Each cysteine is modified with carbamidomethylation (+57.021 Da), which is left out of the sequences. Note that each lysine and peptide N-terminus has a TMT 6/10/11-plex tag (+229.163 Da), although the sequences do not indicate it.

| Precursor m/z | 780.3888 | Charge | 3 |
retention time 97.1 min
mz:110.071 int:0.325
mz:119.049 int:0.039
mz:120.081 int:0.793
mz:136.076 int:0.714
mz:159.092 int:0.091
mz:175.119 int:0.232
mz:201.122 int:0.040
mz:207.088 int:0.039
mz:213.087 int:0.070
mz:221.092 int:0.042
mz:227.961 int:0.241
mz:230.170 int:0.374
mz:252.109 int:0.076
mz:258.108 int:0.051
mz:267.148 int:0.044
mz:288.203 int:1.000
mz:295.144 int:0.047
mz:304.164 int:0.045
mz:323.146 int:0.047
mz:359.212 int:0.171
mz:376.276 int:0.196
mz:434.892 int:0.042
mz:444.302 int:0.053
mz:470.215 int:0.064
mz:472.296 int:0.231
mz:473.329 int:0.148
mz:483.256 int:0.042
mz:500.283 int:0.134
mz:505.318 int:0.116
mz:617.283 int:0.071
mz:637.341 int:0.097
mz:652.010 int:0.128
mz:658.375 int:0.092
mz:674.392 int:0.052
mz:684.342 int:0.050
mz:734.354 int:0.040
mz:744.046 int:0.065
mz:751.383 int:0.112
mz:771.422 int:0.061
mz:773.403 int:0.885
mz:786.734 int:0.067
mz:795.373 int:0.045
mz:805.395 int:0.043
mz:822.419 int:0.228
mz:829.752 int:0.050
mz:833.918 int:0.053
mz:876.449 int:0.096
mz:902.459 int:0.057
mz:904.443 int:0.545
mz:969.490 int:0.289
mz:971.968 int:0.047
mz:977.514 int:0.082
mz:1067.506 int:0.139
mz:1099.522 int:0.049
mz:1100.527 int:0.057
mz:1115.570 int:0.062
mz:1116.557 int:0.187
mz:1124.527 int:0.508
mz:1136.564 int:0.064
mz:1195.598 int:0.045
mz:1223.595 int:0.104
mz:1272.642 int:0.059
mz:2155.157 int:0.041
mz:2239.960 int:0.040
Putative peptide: EIWDMYGVFFANHPDLR
Conf.: 0.99
Elemental formula: C107[13C]4H156N25[15N]O28S; Backbone bonds with an ion: 15 of 16; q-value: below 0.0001
Marked peaks: 110.071 = Imm-H, 120.081 = Imm-F, 136.076 = Imm-Y, 159.092 = Imm-W, 175.119 = y1, 213.087 = PD internal, 221.092 = YG internal, 230.170 = cleaved tag, 252.109 = NH internal, 267.148 = FF-CO internal, 288.203 = y2, 295.144 = FF internal, 304.164 = GVF internal, 323.146 = ANH internal, 359.212 = b1, 444.302 = a2, 470.215 = FANH internal, 472.296 = b2, 483.256 = y4-NH3, 500.283 = y4, 637.341 = y5, 658.375 = b3, 734.354 = y6-NH3, 751.383 = y6, 773.403 = b4, 805.395 = y7-NH3, 822.419 = y7, 876.449 = a5, 904.443 = b5, 969.490 = y8, 1067.506 = b6, 1099.522 = y9-NH3, 1100.527 = y9-NH3 M+1, 1116.557 = y9, 1124.527 = b7, 1195.598 = a8, 1223.595 = b8, 1272.642 = y11

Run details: organism=Drosophila melanogaster. Experimental condition: material: embryos; time: 18-24 h after egg laying; extract: anti-HA immunoprecipitation; mixed conditions: BRWD3-HA IP and Oregon-R control IP, 3 replicates each. The digestion used trypsin. The spectra come from Orbitrap Fusion, and fragmentation was by HCD.